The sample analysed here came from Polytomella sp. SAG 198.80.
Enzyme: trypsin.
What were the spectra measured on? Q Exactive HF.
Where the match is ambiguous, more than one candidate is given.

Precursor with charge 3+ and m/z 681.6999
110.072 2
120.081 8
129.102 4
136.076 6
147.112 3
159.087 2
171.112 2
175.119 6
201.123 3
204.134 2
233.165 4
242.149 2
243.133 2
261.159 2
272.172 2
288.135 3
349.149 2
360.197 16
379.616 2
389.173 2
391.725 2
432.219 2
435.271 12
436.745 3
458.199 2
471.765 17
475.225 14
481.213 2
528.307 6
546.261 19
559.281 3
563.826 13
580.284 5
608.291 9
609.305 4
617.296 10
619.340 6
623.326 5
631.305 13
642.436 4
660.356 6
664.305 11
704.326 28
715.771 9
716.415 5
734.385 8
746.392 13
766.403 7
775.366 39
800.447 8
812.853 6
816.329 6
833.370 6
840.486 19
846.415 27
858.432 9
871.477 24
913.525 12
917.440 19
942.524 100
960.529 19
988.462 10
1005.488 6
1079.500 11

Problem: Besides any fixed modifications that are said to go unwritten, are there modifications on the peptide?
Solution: Yes, it carries deamidation on N19.

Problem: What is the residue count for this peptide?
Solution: A total of 23 residues.

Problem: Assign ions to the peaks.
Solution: int(VA) = 171.112, y1 = 175.119, y4 = 360.197, b8-H2O^2 = 391.725, y5-NH3 = 458.199, b10^2 = 471.765, y5 = 475.225, b11^2 = 528.307, y6 = 546.261, b12^2 = 563.826, y7 = 617.296, y8 = 704.326, y9 = 775.366, b8 = 800.447, y10 = 846.415, b9 = 871.477, y11 = 917.440, b10 = 942.524

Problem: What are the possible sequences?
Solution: KDVATLTAAAIAAAASAAN(deam)GGAR [almost certain, 99%]

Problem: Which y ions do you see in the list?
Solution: y1, y4, y5, y6, y7, y8, y9, y10 and y11.

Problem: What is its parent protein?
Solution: Uncharacterized protein (PPAR00522_LOCUS12804, A0A7S0YHY0, Polytomella parva), residues 25 to 47.

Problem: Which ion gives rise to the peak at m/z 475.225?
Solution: The peak at m/z 475.225 is the ion y5, which here means the last 5 residues (NGGAR), charge 1+.